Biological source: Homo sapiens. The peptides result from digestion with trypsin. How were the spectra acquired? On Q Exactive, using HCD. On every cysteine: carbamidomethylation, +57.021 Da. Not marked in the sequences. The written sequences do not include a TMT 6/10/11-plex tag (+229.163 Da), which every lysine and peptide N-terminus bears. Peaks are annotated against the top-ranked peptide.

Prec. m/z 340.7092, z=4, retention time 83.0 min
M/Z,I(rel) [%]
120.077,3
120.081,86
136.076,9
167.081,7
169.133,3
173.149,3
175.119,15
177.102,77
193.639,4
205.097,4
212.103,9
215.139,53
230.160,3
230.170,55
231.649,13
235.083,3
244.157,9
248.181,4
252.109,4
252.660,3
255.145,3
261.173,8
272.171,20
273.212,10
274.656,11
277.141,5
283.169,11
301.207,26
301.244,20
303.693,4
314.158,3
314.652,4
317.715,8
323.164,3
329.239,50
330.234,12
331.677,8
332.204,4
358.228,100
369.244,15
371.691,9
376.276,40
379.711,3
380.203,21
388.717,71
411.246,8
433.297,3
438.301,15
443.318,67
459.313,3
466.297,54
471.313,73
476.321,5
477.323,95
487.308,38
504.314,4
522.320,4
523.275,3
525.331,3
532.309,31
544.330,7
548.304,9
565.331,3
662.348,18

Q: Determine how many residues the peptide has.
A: Peptide length = 10 residues.

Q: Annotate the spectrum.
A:
mz,ion
175.119,y1 +R
272.171,y2 +P
565.331,y4 +HR
283.169,y4^2
388.717,y6^2 +PN
301.207,b1 +A
358.228,b2 +G
471.313,b3 +L
255.145,y2-NH3
411.246,y3-NH3
548.304,y4-NH3
274.656,y4-NH3^2
662.348,y5-NH3
331.677,y5-NH3^2
380.203,y6-NH3^2
273.212,a1
330.234,a2
443.318,a3
230.170,whole tag

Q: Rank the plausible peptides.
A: AGLLPNHRPR (99%)

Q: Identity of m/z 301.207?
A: m/z 301.207 is labelled b1, which refers to the first residue (A), charge 1+.

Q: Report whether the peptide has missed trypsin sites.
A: None.

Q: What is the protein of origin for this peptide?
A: Large ribosomal subunit protein mL66 (MRPS18A, Q9NVS2), residues 125 to 134.

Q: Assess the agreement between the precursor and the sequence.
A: Computed m/z 340.7097, giving -1.5 ppm error.